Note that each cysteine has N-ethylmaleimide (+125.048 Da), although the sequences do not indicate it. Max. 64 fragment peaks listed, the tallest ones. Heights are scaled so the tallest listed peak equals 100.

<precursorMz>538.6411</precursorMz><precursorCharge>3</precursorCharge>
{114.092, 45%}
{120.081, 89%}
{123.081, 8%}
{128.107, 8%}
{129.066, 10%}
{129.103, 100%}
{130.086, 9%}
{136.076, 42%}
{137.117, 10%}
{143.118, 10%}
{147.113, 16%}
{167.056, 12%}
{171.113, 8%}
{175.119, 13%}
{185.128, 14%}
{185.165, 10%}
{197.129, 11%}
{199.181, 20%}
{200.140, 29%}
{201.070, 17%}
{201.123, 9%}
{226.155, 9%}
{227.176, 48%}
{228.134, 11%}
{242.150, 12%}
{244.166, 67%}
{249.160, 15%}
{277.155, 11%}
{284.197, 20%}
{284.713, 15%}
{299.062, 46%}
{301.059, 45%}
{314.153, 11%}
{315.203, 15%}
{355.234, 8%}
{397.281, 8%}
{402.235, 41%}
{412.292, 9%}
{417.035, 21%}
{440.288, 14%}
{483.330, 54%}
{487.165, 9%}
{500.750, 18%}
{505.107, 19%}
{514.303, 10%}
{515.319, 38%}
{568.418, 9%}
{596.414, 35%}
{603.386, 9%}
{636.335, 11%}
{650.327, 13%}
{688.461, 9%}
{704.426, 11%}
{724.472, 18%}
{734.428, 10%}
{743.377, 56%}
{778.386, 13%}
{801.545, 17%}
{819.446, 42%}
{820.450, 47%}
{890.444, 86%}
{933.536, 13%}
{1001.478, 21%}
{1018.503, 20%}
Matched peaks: 120.081 immonium F | 129.103 y1-H2O | 130.086 y1-NH3 | 143.118 int(IG-CO) | 147.113 y1 | 171.113 int(IG) | 199.181 int(LI-CO) | 200.140 b2 | 201.123 int(IS) | 226.155 y2-H2O | 227.176 int(LI) | 242.150 int(IQ) | 244.166 y2 | 249.160 y5-H2O++ | 284.197 int(IGL) | 315.203 y3 | 355.234 int(LIQ) | 397.281 int(IGLI) | 402.235 y4 | 412.292 int(KIGL) | 483.330 b5 | 500.750 y8-H2O++ | 515.319 y5 | 568.418 a6 | 596.414 b6 | 724.472 b7 | 743.377 y6 | 890.444 y7 | 1001.478 y8-NH3 | 1018.503 y8
Call: AKIGLIQFCISAPK (99%)
Elemental formula: C75H124N18O19S; Calculated monoisotopic mass: 1612.9011 Da; Mass error: +0.2 ppm; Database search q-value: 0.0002; Source protein: T-complex protein 1 subunit delta (CCT4, Q9VK69); Organism: Drosophila melanogaster; Neutral mass: 1612.901 Da; Residues the ladder does not order: A1-K2, I3-L5

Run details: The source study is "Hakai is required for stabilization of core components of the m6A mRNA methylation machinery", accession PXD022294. Biological source: Drosophila melanogaster. Sample conditions: strain: S2R+; material: cells; silac mix: Hakai knockdown (heavy) vs lacZ control knockdown (light), forward. Proteins were cut into peptides with trypsin. The fragmentation method was HCD, and the measurements were made on Q Exactive Plus.